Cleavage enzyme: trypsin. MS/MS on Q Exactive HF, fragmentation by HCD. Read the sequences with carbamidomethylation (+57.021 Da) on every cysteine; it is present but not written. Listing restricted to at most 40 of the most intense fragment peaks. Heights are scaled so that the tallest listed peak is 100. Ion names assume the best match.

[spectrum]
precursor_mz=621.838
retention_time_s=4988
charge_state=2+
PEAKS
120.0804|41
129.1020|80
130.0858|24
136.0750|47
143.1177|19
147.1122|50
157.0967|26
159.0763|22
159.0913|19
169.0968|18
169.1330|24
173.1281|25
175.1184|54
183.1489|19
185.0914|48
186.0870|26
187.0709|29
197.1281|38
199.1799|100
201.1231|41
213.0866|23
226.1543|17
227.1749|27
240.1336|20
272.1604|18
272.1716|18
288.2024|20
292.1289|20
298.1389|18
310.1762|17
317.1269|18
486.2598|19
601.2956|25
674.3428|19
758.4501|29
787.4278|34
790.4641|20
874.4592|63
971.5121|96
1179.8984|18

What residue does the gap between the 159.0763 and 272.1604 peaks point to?
gap=113.0841; residue=leucine or isoleucine (L/I); residue mass=113.0841

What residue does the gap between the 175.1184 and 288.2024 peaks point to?
The gap comes to 113.0840. The residue that fits is leucine or isoleucine (L/I), residue mass 113.0841.

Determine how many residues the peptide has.
The peptide is 11 residues long.

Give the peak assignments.
y1+ = 175.1184; y2+ = 288.2024; y5+ = 674.3428; y6+ = 787.4278; y7+ = 874.4592; y8+ = 971.5121; y8++ = 486.2598; b2+ = 159.0763; b3+ = 272.1604

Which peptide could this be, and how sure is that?
ASLPSIQEELR, probability 99%

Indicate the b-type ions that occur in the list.
b2 and b3.

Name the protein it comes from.
GON-4-like protein (GON4L, Q3T8J9), residues 922 to 932 (other genes whose proteins hold it: 1).